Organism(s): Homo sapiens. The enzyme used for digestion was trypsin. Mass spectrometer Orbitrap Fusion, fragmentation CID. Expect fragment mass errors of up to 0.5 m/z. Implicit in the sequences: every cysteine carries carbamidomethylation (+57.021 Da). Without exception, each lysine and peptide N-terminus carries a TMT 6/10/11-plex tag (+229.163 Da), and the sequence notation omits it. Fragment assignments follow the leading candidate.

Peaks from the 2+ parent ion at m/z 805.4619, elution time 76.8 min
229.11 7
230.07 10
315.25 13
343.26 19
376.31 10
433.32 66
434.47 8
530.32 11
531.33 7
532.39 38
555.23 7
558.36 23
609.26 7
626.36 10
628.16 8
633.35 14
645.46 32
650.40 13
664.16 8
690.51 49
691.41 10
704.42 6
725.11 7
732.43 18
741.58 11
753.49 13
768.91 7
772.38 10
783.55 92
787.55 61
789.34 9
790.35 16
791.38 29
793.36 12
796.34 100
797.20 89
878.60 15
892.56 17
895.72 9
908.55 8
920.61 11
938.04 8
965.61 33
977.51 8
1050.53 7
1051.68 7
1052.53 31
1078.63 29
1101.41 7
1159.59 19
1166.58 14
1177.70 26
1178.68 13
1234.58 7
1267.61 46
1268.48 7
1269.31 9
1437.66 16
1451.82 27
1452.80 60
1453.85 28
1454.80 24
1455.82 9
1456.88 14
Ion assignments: y1 +K at 376.31, y2 +G at 433.32, y3 +V at 532.39, y4 +T at 633.35, y5 +G at 690.51, y6 +T at 791.38, y7 +S at 878.60, y8 +S at 965.61, y9 +S at 1052.53, y10 +N at 1166.58, y11 +T at 1267.61, b1 +L at 343.26, b3 +TN at 558.36, b4 +S at 645.46, b5 +S at 732.43, b7 +ST at 920.61, b8 +G at 977.51, b9 +T at 1078.63, b10 +V at 1177.70, b11 +G at 1234.58, b10-H2O at 1159.59, a1 at 315.25, a3 at 530.32, a5 at 704.42, a9 at 1050.53, precursor-H2O^2 at 796.34, y2 iso1 at 434.47, y5 iso1 at 691.41, b10 iso1 at 1178.68, y11 iso1 at 1268.48
Likeliest peptide: LTNSSSTGTVGK, high, 99%
Modifications: only the fixed ones | Formula: C62[13C]8H122N16[15N]2O24 | Precursor mass error: +0.2 ppm | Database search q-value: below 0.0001 | Source protein: Ubinuclein-2 (UBN2, Q6ZU65) | Protein's organism: Homo sapiens